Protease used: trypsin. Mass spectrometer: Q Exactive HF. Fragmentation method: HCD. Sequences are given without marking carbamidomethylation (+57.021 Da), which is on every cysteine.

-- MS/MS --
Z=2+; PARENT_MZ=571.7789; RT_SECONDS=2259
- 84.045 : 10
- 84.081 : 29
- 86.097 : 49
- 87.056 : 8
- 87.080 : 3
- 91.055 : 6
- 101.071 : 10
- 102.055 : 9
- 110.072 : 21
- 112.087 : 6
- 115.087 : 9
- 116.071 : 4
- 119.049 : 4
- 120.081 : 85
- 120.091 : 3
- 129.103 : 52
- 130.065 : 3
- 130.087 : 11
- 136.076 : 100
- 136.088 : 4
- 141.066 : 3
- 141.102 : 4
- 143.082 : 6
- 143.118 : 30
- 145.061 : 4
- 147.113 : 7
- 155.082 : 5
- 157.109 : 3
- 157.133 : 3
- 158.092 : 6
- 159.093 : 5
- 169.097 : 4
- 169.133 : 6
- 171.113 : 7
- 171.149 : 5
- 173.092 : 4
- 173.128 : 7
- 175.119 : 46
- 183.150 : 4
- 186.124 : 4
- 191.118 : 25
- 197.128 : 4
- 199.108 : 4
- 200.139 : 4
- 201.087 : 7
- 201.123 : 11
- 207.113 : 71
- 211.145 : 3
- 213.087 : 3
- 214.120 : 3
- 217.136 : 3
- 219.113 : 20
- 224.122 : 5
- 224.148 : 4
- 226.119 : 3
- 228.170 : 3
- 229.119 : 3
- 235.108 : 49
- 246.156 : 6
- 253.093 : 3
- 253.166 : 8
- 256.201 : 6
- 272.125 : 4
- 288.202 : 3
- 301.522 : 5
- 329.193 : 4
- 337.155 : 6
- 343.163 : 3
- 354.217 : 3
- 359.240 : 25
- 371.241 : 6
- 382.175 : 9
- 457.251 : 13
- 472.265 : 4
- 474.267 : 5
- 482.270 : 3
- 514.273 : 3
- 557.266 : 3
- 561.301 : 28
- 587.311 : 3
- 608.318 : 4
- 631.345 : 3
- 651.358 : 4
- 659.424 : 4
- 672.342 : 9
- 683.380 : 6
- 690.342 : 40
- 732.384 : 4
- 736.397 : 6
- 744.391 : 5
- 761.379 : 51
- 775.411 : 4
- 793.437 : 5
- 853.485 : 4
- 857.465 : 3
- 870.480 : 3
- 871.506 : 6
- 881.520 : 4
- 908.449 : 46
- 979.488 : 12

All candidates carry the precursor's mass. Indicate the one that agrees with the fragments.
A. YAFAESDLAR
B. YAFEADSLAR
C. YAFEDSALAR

Answer: A (YAFAESDLAR). Matched b and y ion counts: 11 for A, 9 for B and 8 for C.

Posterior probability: 0.99
Fragment matches: 84.045 = immonium E-H2O, 86.097 = immonium L/I, 102.055 = immonium E, 112.087 = immonium R-NH3, 120.081 = immonium F, 136.076 = immonium Y, 157.109 = y1-H2O, 158.092 = y1-NH3, 173.092 = internal-AE-CO, 175.119 = y1, 191.118 = internal-AF-CO, 201.087 = internal-AE, 201.123 = internal-DL-CO, 207.113 = a2, 219.113 = internal-AF, 229.119 = internal-DL, 235.108 = b2, 246.156 = y2, 359.240 = y3, 382.175 = b3, 474.267 = y4, 561.301 = y5, 690.342 = y6, 761.379 = y7, 908.449 = y8, 979.488 = y9